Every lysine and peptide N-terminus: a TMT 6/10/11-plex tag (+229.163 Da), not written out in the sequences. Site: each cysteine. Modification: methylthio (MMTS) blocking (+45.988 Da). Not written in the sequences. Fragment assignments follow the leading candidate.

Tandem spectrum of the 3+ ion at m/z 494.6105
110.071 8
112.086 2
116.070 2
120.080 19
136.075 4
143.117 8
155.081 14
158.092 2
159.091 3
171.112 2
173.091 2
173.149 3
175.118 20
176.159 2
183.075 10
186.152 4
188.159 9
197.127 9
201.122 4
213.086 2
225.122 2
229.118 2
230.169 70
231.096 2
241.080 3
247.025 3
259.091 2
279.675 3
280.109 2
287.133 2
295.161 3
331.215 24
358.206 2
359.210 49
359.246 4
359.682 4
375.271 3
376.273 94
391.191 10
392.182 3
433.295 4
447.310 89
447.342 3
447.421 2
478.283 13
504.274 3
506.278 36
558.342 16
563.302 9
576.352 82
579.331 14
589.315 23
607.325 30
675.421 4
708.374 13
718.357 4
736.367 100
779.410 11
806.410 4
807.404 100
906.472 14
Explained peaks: 376.273 = y1 +K, 447.310 = y2 +A, 576.352 = y3 +E, 675.421 = y4 +V, 359.210 = b1 +E, 506.278 = b2 +F, 607.325 = b3 +T, 736.367 = b4 +E, 807.404 = b5 +A, 906.472 = b6 +V, 359.246 = y1-NH3, 558.342 = y3-H2O, 279.675 = y3-H2O++, 589.315 = b3-H2O, 718.357 = b4-H2O, 331.215 = a1, 478.283 = a2, 579.331 = a3, 708.374 = a4, 779.410 = a5, 143.117 = int AV-CO, 171.112 = int AV, 201.122 = int VE-CO, 213.086 = int TE-H2O, 229.118 = int VE, 231.096 = int TE, 120.080 = F immonium, 230.169 = cleaved tag
Rank 1: EFTEAVEAK
Match confidence: 0.99
Next best: none
Formula: C61[13C]8H110N12[15N]2O21
Bonds covered: 8 of 8
Residues the ladder does not order: none

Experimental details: Species listed for the study: Mus musculus and Rattus norvegicus. Protease for the digest: trypsin. The mass spectrometer was Q Exactive HF.